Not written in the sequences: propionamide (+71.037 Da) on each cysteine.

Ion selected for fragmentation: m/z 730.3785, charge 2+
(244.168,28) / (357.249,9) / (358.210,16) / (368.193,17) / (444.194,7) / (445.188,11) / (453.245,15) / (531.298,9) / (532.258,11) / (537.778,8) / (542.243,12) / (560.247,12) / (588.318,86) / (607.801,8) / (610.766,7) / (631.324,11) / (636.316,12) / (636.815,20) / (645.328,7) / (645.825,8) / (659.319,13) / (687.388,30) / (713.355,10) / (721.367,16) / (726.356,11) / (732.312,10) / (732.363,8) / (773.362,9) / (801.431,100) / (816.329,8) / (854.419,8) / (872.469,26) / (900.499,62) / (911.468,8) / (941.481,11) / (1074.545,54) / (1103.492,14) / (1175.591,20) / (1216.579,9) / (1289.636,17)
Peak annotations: y2 +PK 244.168, y3 +I 357.249, y4 +C 531.298, y5 +G 588.318, y6 +V 687.388, y7 +N 801.431, y8 +V 900.499, y9 +C 1074.545, y9^2+ 537.778, y10 +T 1175.591, y12 +GG 1289.636, y12^2+ 645.328, b6 560.247, b7 +V 659.319, b8 +N 773.362, b11 +VGC 1103.492, b12 +I 1216.579, y11-H2O^2+ 607.801, y12-H2O^2+ 636.316, y12-NH3^2+ 636.815, b5-H2O 368.193, b6-H2O 542.243, b9-H2O 854.419, a6 532.258, a7 631.324, p-H2O^2+ 721.367, internal NVGC 445.188, y12^2+ iso1 645.825
Peptide call: GLGGTCVNVGCIPK
Est. probability: 99%
Mods: only the fixed ones
Formula: C61H106N18O19S2
Calculated monoisotopic mass: 1458.7323 Da
Precursor mass error: +6.9 ppm
Explained intensity: 82%
Cleavages seen: 10 of 13
Observed mass: 1458.742 Da
Termini: one end was not made by the enzyme

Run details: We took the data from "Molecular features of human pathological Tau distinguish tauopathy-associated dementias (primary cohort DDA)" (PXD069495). The biological material was derived from Homo sapiens. Enzyme used for proteolysis: trypsin. Measured on timsTOF Pro.